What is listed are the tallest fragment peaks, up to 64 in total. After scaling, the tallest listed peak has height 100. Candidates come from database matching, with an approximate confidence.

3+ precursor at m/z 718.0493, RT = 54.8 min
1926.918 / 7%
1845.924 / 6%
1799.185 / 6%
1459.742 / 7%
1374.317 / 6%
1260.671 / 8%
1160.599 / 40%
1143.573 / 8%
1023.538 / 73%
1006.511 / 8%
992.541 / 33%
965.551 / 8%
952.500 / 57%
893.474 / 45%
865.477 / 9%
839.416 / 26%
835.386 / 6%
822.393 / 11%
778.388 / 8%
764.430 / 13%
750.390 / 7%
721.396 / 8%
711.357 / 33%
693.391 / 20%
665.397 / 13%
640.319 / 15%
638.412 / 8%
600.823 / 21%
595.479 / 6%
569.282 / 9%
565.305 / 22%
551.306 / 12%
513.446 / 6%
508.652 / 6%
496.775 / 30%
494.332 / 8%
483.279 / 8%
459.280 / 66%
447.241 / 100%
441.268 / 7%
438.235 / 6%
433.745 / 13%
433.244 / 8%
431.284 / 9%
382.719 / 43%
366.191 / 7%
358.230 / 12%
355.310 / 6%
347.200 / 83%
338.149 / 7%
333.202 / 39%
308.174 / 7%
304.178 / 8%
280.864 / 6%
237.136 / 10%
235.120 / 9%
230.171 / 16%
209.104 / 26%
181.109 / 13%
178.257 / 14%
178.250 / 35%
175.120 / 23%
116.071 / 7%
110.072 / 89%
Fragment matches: {"447.241": "b7(2+)", "110.072": "Imm-H", "347.200": "b5(2+)", "1023.538": "y10", "459.280": "b3", "952.500": "y9", "893.474": "b7", "382.719": "b6(2+)", "1160.599": "y11", "711.357": "y7", "992.541": "b8", "496.775": "b8(2+)", "839.416": "y8", "209.104": "internal HA", "175.120": "y1", "565.305": "b9(2+)", "600.823": "b10(2+)", "693.391": "b5", "230.171": "intact tag", "640.319": "y6", "665.397": "a5", "764.430": "b6", "181.109": "internal HA-CO", "358.230": "b2", "822.393": "y8-NH3", "237.136": "internal VH", "865.477": "a7", "431.284": "a3", "235.120": "internal PH", "569.282": "y5", "1006.511": "y10-NH3", "721.396": "b12(2+)", "1143.573": "y11-NH3", "338.149": "internal HAE", "1459.742": "y14", "441.268": "b3-H2O", "366.191": "y3-NH3", "308.174": "internal VHA", "438.235": "b7-H2O(2+)"}
Suggested sequence: (tmt)-AGTPHAEVHALQAAGEHAR
Reliability: 99%
Chemical formula: C89[13C]4H147N30[15N]O28
Intensity explained: 80%
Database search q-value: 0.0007
Protein: Riboflavin biosynthesis protein RibD (Dhaf_2808, B8FXB3)
Position in protein: 47-65

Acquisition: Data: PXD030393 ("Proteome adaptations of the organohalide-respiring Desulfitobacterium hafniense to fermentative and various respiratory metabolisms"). This sample is of Desulfitobacterium hafniense DCB-2 origin. The sample: strain: DCB-2; material: cells; extract: OFF-Gel peptide fraction; fraction: 08. The protease here was trypsin. The fragmentation method was HCD, and the measurements were made on Orbitrap Fusion Lumos.